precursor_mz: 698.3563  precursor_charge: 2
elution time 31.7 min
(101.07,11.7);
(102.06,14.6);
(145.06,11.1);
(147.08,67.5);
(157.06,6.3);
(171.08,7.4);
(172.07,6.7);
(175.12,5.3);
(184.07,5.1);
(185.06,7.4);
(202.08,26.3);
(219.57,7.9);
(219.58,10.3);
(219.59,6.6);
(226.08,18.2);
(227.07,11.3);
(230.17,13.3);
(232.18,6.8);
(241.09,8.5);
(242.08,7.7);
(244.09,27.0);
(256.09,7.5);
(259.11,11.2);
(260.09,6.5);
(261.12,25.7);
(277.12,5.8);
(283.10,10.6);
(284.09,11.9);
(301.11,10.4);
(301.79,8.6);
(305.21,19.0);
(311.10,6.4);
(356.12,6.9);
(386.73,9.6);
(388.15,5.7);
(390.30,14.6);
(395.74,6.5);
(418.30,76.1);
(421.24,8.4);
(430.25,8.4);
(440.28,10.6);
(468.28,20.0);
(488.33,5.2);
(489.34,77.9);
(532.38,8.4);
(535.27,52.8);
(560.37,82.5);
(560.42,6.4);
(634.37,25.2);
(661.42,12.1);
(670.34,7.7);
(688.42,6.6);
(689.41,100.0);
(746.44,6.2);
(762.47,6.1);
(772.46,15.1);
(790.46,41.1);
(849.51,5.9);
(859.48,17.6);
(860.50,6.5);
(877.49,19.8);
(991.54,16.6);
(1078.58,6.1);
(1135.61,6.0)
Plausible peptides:
#1 [TMTpro]-LAAETSNSGNQ, probability 99%
PTMs: a TMTpro tag on the N-terminus
Theoretical neutral mass: 1394.6962 Da
Precursor error: +1.3 ppm
Bonds covered: 9 of 10
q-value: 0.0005
Fragment assignments: y1+ (147.08); y2+ (261.12); b1+ (418.30); b2+ (489.34); b3+ (560.37); b4+ (689.41); b5+ (790.46); b6+ (877.49); b7+ (991.54); y2-NH3+ (244.09); y3-NH3+ (301.11); y4-NH3+ (388.15); b5-H2O+ (772.46); b6-H2O+ (859.48); a1+ (390.30); a3+ (532.38); a4+ (661.42); internal SG (145.06); internal GN (172.07); internal SN-H2O (184.07); internal SN (202.08); internal NSG-H2O (241.09); internal NSG (259.11); immonium Q (101.07); immonium E (102.06); whole tag (305.21)

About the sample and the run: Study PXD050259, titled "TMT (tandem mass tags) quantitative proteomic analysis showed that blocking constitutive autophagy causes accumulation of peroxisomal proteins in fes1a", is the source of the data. Taxon: Arabidopsis thaliana. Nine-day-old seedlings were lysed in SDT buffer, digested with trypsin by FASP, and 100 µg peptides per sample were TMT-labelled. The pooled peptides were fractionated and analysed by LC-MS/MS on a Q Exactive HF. Sample details: material: seedlings; medium: MS solid medium. Digested with trypsin. Fragmentation by HCD; spectra measured on Q Exactive HF.